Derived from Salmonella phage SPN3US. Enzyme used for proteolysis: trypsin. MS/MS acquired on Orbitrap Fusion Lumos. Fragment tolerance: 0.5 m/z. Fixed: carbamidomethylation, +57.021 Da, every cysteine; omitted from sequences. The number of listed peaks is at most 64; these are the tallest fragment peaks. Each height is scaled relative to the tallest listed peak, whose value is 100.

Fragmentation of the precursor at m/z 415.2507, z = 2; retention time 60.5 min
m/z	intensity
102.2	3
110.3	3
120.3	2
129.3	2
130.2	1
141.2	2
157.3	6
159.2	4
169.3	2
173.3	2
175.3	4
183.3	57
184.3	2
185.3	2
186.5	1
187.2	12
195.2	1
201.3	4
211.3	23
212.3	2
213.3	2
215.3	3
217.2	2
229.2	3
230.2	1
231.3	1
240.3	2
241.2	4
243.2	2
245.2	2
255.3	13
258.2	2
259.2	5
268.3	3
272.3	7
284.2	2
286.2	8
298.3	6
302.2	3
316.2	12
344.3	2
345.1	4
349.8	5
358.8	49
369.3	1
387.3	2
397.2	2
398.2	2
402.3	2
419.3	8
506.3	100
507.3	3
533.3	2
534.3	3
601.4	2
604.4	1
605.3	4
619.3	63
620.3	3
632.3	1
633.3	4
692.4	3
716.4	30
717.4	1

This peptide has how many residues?
Peptide length = 7 residues.

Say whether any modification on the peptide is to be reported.
No modifications to list.

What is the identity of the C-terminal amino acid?
R = arginine.

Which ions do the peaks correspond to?
175.3: y1 +R
272.3: y2 +P
419.3: y3 +F
506.3: y4 +S
619.3: y5 +I
716.4: y6 +P
358.8: y6²⁺
211.3: b2 +LP
157.3: y1-H2O
255.3: y2-NH3
601.4: y5-H2O
183.3: a2
507.3: y4+i
620.3: y5+i
717.4: y6+i

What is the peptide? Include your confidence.
#1 LPISFPR - 0.99

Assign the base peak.
m/z 506.3 is identified as y4, representing the last 4 residues (SFPR), charge 1+.

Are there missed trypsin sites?
No missed cleavages.